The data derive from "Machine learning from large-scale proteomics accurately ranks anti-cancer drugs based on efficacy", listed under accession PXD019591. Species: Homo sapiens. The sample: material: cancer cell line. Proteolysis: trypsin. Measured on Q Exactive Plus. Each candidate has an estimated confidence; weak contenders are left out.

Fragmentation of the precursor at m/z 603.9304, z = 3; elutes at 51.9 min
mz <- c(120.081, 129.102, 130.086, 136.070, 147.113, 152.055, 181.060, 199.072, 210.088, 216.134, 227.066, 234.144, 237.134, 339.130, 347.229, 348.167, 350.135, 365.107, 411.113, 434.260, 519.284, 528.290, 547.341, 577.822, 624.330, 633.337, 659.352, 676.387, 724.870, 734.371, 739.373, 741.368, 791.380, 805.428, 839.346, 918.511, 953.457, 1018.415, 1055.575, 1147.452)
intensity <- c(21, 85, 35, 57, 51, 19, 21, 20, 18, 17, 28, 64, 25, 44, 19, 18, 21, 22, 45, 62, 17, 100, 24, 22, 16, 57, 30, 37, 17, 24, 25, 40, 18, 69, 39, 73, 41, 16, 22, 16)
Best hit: EDS[Phospho]DEVHLEELSLSK
Confidence: 99%
Alternatives: nothing close
Monoisotopic mass: 1808.7717 Da; Precursor error: -1.3 ppm; Cleavages seen: 10 of 14; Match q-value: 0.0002; Source protein: Lymphocyte-specific protein 1 (LSP1, P33241); Location: 128-142; Stretches of unproven order: E1-E5
Assigned peaks: y1-H2O (129.102), y1-NH3 (130.086), y1 (147.113), y2-H2O (216.134), b2-H2O (227.066), y2 (234.144), internal-VH (237.134), y3 (347.229), y4 (434.260), y9-H2O^2+ (519.284), y9^2+ (528.290), y5 (547.341), y10^2+ (577.822), y11-H2O^2+ (633.337), y6 (676.387), y13-H3PO4^2+ (734.371), y7 (805.428), y8 (918.511), y9 (1055.575)